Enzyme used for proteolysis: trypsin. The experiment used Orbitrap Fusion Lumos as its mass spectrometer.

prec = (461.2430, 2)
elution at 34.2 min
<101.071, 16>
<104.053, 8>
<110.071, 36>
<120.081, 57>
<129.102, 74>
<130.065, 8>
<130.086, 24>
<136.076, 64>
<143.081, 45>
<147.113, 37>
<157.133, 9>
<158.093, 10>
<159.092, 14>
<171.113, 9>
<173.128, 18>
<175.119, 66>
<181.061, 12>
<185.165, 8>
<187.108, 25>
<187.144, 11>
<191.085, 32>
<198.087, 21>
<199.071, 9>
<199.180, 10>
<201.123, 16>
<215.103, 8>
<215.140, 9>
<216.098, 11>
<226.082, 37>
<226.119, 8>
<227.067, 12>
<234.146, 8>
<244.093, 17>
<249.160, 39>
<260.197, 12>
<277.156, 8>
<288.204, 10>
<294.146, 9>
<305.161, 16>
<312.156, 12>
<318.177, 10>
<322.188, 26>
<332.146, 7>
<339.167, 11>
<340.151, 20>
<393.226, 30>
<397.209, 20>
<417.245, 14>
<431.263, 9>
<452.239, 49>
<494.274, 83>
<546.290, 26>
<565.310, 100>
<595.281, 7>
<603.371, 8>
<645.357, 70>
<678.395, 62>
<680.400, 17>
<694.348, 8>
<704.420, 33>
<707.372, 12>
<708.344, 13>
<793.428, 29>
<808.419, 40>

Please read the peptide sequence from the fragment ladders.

From precursor m/z 461.2430 and charge 2+, the neutral mass comes to 920.471 Da.

The y series is read from the C-terminus and starts from water plus a proton (19.018):
y1 175.119: +156.101 = R
y2 322.188: +147.069 = F
y3 393.226: +71.038 = A
y4 494.274: +101.048 = T
y5 565.310: +71.036 = A
y6 678.395: +113.085 = L/I
y7 793.428: +115.033 = D
Gap from the last y ion to MH+: 128.05 = Q

matched_peptide = QDLATAFR; calculated_mass = 920.472 Da. Caveat: nothing in these steps tells L from I.

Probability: 99%
Annotation: 565.310 y_5; 494.274 y_4; 175.119 y_1; 678.395 y_6; 120.081 imm F; 452.239 precursor-H2O²⁺; 226.082 b_2-H2O; 393.226 y_3; 793.428 y_7; 322.188 y_2; 340.151 b_3-NH3; 244.093 b_2; 305.161 y_2-NH3; 101.071 a_1; 227.067 b_2-NH3; 339.167 b_3-H2O; 216.098 a_2; 158.093 y_1-NH3